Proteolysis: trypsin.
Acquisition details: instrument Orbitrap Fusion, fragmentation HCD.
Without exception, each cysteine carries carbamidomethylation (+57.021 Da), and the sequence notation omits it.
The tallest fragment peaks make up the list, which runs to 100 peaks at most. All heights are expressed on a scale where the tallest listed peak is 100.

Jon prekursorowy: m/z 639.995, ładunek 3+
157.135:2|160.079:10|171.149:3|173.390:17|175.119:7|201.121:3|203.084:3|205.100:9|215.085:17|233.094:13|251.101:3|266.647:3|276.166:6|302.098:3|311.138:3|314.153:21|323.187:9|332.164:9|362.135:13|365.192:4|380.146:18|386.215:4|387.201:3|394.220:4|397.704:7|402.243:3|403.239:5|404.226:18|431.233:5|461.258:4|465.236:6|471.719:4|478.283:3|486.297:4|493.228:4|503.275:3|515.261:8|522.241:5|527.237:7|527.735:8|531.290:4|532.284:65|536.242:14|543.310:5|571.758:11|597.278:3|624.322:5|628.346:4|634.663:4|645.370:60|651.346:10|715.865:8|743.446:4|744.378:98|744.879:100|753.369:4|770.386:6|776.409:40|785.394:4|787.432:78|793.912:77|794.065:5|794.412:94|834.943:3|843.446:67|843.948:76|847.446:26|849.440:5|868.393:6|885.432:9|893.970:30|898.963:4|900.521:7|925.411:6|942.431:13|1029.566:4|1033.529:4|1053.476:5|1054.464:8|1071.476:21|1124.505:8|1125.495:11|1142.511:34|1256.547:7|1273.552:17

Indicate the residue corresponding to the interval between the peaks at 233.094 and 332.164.
With a residue mass of 99.068, valine (V) matches the gap of 99.070.

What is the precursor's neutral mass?
Computed: 1916.963 Da. Method: (m/z − 1.00728) × 3.

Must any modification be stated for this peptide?
Negative.

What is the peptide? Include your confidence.
- MTVVGETDRGELVELNR	confident

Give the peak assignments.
{"175.119": "y1", "402.243": "y3", "531.290": "y4", "743.446": "y6", "543.310": "y9^2", "651.346": "y11^2", "715.865": "y12^2", "744.378": "y13^2", "793.912": "y14^2", "843.446": "y15^2", "893.970": "y16^2", "233.094": "b2", "332.164": "b3", "431.233": "b4", "785.394": "y14-NH3^2", "215.085": "b2-H2O", "314.153": "b3-H2O", "205.100": "a2", "403.239": "a4", "744.879": "y13^2 13C", "794.412": "y14^2 13C", "843.948": "y15^2 13C"}

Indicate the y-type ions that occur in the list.
y1, y3, y4, y6, y9, y11, y12, y13, y14, y15 and y16.

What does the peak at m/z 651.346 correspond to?
The identity of the m/z 651.346 peak is y11^2: the last 11 residues (TDRGELVELNR), charge 2+.